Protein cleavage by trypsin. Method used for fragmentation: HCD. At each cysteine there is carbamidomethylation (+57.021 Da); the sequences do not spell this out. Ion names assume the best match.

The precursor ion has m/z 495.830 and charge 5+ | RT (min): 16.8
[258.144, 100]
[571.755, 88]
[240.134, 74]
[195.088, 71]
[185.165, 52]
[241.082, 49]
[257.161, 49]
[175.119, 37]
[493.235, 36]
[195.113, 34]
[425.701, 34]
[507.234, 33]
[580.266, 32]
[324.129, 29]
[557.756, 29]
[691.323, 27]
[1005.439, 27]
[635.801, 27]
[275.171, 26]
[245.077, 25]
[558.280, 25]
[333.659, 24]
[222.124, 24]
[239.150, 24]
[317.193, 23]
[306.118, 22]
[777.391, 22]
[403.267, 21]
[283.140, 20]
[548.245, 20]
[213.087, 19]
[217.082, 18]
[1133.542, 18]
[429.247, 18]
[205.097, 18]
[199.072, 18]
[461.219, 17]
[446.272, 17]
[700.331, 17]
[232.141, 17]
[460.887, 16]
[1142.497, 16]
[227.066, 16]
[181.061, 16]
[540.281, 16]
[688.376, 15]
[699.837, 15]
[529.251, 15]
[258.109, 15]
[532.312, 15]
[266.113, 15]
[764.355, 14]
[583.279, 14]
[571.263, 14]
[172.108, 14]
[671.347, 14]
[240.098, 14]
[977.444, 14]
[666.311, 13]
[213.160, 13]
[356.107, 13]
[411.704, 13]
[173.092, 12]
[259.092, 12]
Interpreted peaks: 275.171 [y2 +QK] | 446.272 [y3 +K(carb)] | 195.088 [b2 +HG] | 324.129 [b3 +E] | 666.311 [b5 +WR] | 333.659 [b5++] | 425.701 [b7++ +PS] | 507.234 [b8++ +Y] | 1142.497 [b9 +E] | 571.755 [b9++] | 635.801 [b10++ +K] | 699.837 [b11++ +Q] | 764.355 [b12++ +E] | 548.245 [b13+++ +D] | 257.161 [y2-H2O] | 258.144 [y2-NH3] | 429.247 [y3-NH3] | 306.118 [b3-H2O] | 691.323 [b11-NH3++] | 529.251 [int(GEWR)]
Match: HGEWRPSYEKQEDEEEK(carb)QK, medium, 75%
Neutral mass: 2474.114 Da